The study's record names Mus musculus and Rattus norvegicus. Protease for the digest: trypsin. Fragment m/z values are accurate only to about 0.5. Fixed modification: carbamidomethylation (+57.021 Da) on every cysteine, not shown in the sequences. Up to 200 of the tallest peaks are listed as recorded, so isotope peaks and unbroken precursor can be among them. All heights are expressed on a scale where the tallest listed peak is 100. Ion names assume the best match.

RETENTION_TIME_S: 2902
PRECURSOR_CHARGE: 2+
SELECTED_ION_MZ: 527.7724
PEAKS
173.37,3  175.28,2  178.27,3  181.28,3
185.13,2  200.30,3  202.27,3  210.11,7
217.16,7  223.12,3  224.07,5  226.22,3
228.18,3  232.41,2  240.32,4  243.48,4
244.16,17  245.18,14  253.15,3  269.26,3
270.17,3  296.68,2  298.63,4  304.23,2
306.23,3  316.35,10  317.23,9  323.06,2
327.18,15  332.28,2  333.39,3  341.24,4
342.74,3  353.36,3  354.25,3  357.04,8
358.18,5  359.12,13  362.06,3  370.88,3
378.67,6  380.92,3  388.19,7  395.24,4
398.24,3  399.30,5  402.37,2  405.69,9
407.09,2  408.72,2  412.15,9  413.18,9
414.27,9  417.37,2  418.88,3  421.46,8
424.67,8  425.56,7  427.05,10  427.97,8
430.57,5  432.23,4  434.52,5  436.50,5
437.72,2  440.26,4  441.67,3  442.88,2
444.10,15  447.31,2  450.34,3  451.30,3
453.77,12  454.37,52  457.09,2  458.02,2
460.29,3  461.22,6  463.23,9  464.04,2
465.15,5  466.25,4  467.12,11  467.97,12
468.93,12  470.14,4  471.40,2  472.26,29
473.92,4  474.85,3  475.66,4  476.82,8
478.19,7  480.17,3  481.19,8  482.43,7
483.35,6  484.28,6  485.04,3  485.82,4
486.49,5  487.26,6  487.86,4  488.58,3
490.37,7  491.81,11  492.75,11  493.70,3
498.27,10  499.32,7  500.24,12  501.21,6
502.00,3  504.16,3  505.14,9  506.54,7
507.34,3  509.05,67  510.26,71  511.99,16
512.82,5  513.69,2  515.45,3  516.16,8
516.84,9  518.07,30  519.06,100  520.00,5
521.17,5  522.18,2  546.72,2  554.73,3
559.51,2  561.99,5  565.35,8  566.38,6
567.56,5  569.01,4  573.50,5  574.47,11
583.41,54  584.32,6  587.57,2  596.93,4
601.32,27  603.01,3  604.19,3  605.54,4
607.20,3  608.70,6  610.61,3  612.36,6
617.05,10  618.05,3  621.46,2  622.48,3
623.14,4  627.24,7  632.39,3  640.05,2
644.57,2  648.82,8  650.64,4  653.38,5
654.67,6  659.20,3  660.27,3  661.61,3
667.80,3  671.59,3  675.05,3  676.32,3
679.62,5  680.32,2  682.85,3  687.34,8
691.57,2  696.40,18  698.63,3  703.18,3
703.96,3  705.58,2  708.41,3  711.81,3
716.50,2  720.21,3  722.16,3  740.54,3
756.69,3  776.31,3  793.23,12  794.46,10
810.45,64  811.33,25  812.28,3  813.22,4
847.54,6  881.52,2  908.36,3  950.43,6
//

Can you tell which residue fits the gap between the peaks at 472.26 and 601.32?
For a gap of 129.06, the match is glutamate (E), with residue mass 129.04.

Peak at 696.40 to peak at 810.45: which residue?
The spacing comes out at 114.05. That corresponds to asparagine (N), residue mass 114.04.

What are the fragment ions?
217.16 (a2), 244.16 (y2), 359.12 (b3), 454.37 (y4), 472.26 (b4), 519.06 (precursor-H2O++), 583.41 (y5), 601.32 (b5), 680.32 (b6-H2O), 696.40 (y6), 810.45 (y7)

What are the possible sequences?
DENLEPLPK
Confidence: almost certain, 99%
Other contenders: none close